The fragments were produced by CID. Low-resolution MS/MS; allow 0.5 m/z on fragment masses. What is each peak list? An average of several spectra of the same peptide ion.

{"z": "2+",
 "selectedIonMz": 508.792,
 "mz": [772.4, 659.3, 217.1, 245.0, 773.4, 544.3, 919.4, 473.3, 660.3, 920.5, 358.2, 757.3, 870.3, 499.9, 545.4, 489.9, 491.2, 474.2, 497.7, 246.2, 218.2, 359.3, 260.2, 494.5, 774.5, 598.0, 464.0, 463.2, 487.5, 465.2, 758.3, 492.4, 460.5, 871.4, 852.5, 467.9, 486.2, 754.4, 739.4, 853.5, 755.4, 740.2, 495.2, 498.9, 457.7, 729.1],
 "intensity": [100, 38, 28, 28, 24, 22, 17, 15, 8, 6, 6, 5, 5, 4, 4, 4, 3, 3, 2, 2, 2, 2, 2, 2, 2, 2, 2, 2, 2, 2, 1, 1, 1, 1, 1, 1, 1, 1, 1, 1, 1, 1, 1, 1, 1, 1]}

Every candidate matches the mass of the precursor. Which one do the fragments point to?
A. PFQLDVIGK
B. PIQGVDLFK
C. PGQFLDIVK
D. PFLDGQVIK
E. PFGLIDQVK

Chosen: D (PFLDGQVIK).

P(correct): 99%
Interpreted peaks:
217.1: a2
245.0: b2
260.2: y2
358.2: b3
473.3: b4
474.2: b4 isotope
499.9: prec-H2O^2
544.3: y5
545.4: y5 isotope
659.3: y6
660.3: y6 isotope
757.3: b7
758.3: b7 isotope
772.4: y7
773.4: y7 isotope
870.3: b8
871.4: b8 isotope
919.4: y8
920.5: y8 isotope